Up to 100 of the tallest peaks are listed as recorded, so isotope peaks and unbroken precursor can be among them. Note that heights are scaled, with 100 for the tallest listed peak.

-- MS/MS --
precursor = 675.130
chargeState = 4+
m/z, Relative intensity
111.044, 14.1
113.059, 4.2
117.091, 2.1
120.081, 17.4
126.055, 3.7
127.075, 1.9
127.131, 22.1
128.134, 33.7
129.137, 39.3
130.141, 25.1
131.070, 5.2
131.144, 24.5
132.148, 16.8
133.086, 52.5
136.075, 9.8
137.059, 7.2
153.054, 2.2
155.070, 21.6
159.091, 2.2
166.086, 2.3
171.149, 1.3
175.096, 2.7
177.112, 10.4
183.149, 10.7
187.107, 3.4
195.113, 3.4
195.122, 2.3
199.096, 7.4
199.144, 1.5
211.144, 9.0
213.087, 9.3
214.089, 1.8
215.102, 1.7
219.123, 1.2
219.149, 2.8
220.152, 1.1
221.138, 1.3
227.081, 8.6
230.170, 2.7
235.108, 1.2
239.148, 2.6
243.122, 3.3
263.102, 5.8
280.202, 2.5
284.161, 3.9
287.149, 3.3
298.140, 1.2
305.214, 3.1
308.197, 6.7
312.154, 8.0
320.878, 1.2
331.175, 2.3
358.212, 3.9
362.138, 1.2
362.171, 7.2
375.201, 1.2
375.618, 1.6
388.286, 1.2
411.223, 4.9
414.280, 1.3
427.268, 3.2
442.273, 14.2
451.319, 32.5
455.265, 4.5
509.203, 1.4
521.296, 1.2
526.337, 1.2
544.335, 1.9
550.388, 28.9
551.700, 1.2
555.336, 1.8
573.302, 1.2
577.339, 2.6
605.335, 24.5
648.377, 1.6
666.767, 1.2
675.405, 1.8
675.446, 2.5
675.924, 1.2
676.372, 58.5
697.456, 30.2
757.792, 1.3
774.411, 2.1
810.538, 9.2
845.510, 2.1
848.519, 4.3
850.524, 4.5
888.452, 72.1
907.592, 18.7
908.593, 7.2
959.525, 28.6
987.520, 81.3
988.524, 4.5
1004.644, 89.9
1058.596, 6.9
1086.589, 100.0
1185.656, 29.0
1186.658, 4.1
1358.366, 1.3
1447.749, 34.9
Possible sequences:
#1 [TMTpro]-HYAPDVVVFDVM[Oxidation]PPLFVK[TMTpro] (almost certain)
Mods: a TMTpro tag on the N-terminus, oxidation on M12 and a TMTpro tag on K18
Formula: C117[13C]14H199N23[15N]4O31S
Calculated mass: 2696.4897 Da
Backbone bonds with an ion: 13 of 17
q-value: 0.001
Neutral mass: 2696.491 Da
Residues the ladder does not order: A3-D5, F9-D10, V11-M12
Annotated peaks:
451.32  y1
550.39  y2
697.46  y3
810.54  y4
907.59  y5
1004.64  y6
442.27  b1
605.34  b2
888.45  b5
987.52  b6
1086.59  b7
1185.66  b8
1447.75  b10
414.28  a1
577.34  a2
648.38  a3
959.53  a6
1058.60  a7
171.15  internal-VV-CO
183.15  internal-PL-CO
187.11  internal-DV-CO
195.11  internal-PP
199.14  internal-VV
211.14  internal-PL
213.09  internal-PD
215.10  internal-DV
235.11  internal-YA
263.10  internal-FD
308.20  internal-PPL
312.15  internal-PDV
358.21  internal-PLF
362.14  internal-DVM[Oxidation]
362.17  internal-VFD
411.22  internal-PDVV
455.27  internal-PPLF
509.20  internal-FDVM[Oxidation]
120.08  imm. F
136.08  imm. Y
305.21  intact tag
127.13  reporter ion
128.13  reporter ion
129.14  reporter ion
130.14  reporter ion
131.14  reporter ion
132.15  reporter ion
214.09  internal-PD M+1
908.59  y5 M+1
988.52  b6 M+1
1186.66  b8 M+1

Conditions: The proteins were cleaved with trypsin. Spectra were acquired on Orbitrap Exploris 480. Fragments with a clear isotope pattern were recalculated as singly charged ions.